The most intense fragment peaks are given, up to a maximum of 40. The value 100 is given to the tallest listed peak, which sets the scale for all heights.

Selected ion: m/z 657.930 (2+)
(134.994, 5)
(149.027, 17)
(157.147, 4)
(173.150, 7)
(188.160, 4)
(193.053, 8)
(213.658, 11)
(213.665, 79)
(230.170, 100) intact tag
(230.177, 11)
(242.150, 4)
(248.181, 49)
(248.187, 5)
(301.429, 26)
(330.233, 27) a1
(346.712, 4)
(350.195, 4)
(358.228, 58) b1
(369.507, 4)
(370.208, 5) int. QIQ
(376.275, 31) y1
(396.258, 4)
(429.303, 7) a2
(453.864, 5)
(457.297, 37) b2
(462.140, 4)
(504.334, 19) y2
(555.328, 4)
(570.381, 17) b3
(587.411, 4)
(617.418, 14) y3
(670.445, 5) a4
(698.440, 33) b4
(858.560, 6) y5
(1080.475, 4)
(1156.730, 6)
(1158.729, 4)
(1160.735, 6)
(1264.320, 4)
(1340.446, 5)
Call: [+229.1629]-QVLQIQK[+229.1629] (0.99)
Formula: C54[13C]8H109N13[15N]2O15 | Backbone bonds with an ion: 6 of 6 | Protein match: GTP-binding protein 8 (Gtpbp8, Q9CY28) | Taxon: Mus musculus | Observed mass: 1313.845 Da | Stretches of unproven order: none

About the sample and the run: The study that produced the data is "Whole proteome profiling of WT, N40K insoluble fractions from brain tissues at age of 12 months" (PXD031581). Source species: Mus musculus. Sample details: run type: fraction series; material: hippocampus; time: 12 months of age; extract: RIPA-insoluble fraction (8 M urea, 2% SDS); tmt mix: wild type and N40K transgenic; fraction: 25. The peptides result from digestion with trypsin. The instrument was Q Exactive HF, and the fragmentation method was HCD.